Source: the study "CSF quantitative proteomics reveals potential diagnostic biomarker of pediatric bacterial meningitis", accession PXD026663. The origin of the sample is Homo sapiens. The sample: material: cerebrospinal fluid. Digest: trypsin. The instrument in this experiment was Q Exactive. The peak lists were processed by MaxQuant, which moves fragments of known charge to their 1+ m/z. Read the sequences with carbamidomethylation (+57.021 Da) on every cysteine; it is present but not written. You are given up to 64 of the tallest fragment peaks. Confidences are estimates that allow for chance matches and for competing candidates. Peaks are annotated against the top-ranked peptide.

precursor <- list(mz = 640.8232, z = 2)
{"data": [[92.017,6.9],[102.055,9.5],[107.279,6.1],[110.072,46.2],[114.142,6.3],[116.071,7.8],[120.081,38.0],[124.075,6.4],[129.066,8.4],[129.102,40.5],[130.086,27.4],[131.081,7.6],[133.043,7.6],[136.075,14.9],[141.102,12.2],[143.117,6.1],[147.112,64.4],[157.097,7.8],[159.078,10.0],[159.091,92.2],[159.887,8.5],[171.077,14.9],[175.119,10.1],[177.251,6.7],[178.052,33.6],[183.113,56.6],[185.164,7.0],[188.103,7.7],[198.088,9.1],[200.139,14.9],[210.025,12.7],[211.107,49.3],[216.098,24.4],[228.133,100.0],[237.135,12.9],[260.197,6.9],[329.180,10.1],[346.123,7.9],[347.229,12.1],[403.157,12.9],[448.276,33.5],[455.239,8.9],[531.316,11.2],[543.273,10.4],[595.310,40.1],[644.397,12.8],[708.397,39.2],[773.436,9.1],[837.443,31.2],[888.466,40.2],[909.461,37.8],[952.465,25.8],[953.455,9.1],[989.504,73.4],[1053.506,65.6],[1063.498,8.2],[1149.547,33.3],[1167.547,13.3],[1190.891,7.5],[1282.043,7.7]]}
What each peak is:
mz,ion
147.11,y1 +K
260.20,y2 +L
347.23,y3 +S
448.28,y4 +T
595.31,y5 +M(+15.99)
708.40,y6 +I
837.44,y7 +E
952.47,y8 +D
1053.51,y9 +T
1167.55,y10 +N
228.13,b2 +IN
329.18,b3 +T
129.10,y1-H2O
130.09,y1-NH3
531.32,y5-CH4SO
644.40,y6-CH4SO
773.44,y7-CH4SO
888.47,y8-CH4SO
1149.55,y10-H2O
211.11,b2-NH3
200.14,a2
188.10,internal NT-CO
198.09,internal NT-H2O
216.10,internal NT
346.12,internal TDE
102.06,imm E
Leading candidate: INTDEIM(+15.99)TSLK
Probability correct: 0.99
Mods: oxidation on M7
Formula: C53H93N13O21S
Calculated monoisotopic mass: 1279.6330 Da
Precursor error: -0.9 ppm
Intensity explained: 54%
Cleavages seen: 10 of 10
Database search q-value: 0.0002
Protein's organism: Homo sapiens